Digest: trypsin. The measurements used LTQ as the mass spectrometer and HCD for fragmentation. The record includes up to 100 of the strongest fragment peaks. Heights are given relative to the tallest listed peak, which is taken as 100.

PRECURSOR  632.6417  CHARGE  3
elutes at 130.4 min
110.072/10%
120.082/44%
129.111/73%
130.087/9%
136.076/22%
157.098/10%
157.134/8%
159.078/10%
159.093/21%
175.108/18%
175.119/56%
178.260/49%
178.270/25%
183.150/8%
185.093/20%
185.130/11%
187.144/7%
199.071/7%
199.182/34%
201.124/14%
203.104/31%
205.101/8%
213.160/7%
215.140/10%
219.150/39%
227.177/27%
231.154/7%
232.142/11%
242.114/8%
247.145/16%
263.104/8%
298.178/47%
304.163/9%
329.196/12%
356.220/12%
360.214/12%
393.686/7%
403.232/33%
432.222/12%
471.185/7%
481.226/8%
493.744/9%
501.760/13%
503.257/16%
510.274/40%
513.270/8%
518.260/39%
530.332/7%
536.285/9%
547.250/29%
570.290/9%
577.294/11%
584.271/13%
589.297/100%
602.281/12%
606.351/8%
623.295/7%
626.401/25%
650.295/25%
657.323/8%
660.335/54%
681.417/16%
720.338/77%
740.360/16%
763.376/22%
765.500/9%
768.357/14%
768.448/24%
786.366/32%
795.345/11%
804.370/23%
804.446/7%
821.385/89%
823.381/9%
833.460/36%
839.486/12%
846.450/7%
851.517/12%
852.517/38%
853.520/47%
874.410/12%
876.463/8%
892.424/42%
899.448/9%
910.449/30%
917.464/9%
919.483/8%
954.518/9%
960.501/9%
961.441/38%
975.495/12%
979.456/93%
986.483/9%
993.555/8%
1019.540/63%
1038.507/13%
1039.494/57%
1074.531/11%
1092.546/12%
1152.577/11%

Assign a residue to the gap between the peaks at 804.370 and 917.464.
The gap comes to 113.094. The residue that fits is leucine or isoleucine (L/I), residue mass 113.084.

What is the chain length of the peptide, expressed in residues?
19 amino acid residues.

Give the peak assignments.
175.119  y1
304.163  y2
403.232  y3
518.260  y4
589.297  y5
720.338  y6
821.385  y7
892.424  y8
979.456  y9
1092.546  y10
203.104  b2
804.370  b9
917.464  b10
874.410  y8-H2O
961.441  y9-H2O
481.226  y9-H2O 2+
1074.531  y10-H2O
185.093  b2-H2O
298.178  b3-H2O
513.270  b6-H2O
570.290  b7-H2O
657.323  b8-H2O
786.366  b9-H2O
899.448  b10-H2O
986.483  b11-H2O
175.108  a2

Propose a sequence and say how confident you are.
TTLSGAGSEISATMADVER, 99%

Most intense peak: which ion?
The peak at m/z 589.297 is the ion y5, which here means the last 5 residues (ADVER), charge 1+.

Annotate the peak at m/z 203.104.
Ion: b2. m/z: 203.104. Corresponds to the first 2 residues (TT), charge 1+.

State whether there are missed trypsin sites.
None were missed.